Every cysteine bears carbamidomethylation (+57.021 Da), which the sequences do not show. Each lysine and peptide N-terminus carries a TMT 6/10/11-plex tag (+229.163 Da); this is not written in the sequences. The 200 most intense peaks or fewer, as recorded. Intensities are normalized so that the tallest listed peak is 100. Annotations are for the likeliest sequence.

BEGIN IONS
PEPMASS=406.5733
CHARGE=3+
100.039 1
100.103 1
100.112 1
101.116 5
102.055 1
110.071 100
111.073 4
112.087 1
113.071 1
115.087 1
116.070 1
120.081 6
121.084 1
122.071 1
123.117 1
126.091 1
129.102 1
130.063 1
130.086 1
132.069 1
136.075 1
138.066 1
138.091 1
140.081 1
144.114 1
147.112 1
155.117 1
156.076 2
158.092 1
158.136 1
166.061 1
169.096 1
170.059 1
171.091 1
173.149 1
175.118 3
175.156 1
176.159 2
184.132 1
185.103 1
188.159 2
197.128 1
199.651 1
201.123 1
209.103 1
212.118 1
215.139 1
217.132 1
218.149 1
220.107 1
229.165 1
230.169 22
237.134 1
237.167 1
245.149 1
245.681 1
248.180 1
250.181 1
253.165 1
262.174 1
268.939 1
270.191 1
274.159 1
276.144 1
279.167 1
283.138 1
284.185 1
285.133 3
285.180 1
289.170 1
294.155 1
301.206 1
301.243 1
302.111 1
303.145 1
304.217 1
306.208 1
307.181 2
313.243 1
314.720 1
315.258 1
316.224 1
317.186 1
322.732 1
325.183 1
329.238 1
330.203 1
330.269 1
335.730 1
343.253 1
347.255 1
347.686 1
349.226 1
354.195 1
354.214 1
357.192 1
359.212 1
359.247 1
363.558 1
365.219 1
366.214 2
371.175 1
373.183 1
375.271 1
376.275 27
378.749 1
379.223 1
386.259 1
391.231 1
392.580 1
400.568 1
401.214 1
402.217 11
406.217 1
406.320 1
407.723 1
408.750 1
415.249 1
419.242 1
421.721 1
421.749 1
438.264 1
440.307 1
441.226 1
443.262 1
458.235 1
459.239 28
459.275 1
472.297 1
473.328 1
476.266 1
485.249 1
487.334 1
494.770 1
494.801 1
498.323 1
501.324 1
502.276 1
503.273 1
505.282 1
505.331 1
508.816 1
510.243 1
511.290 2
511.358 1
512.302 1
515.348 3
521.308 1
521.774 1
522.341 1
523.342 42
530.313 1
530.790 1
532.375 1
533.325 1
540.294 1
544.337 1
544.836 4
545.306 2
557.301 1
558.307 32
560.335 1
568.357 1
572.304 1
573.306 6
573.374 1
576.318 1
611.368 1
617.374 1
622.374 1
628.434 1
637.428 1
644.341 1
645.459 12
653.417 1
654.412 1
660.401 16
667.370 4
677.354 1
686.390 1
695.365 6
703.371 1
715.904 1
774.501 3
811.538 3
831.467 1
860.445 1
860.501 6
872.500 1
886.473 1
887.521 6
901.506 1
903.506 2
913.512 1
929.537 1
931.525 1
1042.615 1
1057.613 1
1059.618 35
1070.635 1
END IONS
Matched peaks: 376.275 -> y1, 523.342 -> y2, 262.174 -> y2^2+, 660.401 -> y3, 408.750 -> y5^2+, 931.525 -> y6, 402.217 -> b2, 459.239 -> b3, 558.307 -> b4, 695.365 -> b5, 421.721 -> b6^2+, 359.247 -> y1-NH3, 505.331 -> y2-H2O, 913.512 -> y6-H2O, 441.226 -> b3-H2O, 540.294 -> b4-H2O, 677.354 -> b5-H2O, 530.313 -> a4, 667.370 -> a5, 400.568 -> parent-H2O^3+, 237.134 -> int(VH), 285.133 -> int(HF), 294.155 -> int(GVH), 110.071 -> H immonium, 120.081 -> F immonium, 230.169 -> whole tag, 111.073 -> H immonium isotope, 121.084 -> F immonium isotope
Peptide: GDGVHFK [0.98]
Modifications: only the fixed ones
Elemental formula: C50[13C]8H90N12[15N]2O14
Error: +0.9 ppm
Share of listed intensity explained: 64%
Cleavages seen: 6 of 6
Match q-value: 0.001
Protein match: PID domain-containing protein (NEMVEDRAFT_v1g240462, A7RT00)
Position in protein: 39-45

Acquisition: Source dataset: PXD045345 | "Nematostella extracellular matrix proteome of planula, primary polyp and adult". Taxonomy: Nematostella vectensis. Conditions of this sample: material: decellularized mesoglea (extracellular matrix). Proteolytic enzyme: trypsin. The mass spectrometer was Q Exactive.